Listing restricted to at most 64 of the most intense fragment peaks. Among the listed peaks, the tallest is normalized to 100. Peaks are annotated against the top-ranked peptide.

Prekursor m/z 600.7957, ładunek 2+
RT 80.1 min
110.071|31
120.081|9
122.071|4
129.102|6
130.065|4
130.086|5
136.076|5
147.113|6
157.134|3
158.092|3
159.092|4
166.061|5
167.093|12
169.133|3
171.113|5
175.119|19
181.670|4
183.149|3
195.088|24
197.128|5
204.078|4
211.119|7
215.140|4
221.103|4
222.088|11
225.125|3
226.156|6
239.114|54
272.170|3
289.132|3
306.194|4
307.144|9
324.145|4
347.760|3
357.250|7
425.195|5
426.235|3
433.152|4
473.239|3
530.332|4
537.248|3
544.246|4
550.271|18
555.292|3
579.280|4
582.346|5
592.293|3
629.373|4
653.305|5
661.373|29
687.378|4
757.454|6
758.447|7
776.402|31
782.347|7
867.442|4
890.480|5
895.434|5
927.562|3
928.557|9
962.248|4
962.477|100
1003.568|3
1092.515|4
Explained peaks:
* 962.477 = y(7)
* 239.114 = b(2)
* 110.071 = imm(H)
* 776.402 = y(6)
* 661.373 = y(5)
* 175.119 = y(1)
* 550.271 = y(8)^2
* 211.119 = a(2)
* 425.195 = b(3)
* 221.103 = b(2)-H2O
* 433.152 = int. WDM
* 530.332 = y(4)
* 324.145 = int. HW
* 159.092 = imm(W)
* 158.092 = y(1)-NH3
Possible identities:
1. THWDMLLER 0.99
Elemental formula: C53H81N15O15S
Intensity explained: 55%
Bond coverage: 6 of 8
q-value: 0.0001
Species: Mycobacterium tuberculosis

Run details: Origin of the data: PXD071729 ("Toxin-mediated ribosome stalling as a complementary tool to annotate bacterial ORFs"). Sample origin: Mycobacterium tuberculosis H37Rv. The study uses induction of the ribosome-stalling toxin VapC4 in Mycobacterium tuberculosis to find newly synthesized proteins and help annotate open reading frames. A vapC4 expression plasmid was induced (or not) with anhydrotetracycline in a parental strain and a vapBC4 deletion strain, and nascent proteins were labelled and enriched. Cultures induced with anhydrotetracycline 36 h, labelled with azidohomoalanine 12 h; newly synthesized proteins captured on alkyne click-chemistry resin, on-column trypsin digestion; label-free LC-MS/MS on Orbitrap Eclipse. The enzyme used for digestion was trypsin. Recorded on Orbitrap Eclipse.